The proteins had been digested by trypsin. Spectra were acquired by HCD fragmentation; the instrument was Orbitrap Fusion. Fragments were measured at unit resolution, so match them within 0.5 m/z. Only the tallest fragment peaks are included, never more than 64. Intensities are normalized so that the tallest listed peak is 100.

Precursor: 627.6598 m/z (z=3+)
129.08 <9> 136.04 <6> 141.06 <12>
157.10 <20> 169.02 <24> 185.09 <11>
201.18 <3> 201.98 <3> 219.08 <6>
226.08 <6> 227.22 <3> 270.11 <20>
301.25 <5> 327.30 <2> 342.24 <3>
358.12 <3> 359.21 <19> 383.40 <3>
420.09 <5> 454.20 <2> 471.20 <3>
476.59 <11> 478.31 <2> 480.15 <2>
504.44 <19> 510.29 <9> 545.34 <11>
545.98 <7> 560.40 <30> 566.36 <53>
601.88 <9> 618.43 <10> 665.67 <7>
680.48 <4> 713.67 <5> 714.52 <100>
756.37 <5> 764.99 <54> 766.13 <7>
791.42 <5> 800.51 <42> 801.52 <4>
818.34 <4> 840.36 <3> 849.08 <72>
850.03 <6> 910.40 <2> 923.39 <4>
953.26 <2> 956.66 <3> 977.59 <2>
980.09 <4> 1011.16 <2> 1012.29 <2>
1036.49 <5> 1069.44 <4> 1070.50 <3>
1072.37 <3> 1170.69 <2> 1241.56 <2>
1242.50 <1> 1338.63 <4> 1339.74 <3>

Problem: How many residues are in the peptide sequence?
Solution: The peptide is 18 residues long.

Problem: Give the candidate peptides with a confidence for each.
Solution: ALPATPQLPSRSGMDSPR
Estimated confidence: 99%

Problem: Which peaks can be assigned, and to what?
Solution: 359.21 y3, 545.34 y10^2+, 714.52 y13^2+, 476.59 y13^3+, 764.99 y14^2+, 510.29 y14^3+, 800.51 y15^2+, 849.08 y16^2+, 566.36 y16^3+, 185.09 b2, 454.20 b5, 342.24 y3-NH3, 504.44 y14-H2O^3+, 791.42 y15-H2O^2+, 560.40 y16-H2O^3+, 157.10 a2 or y1-H2O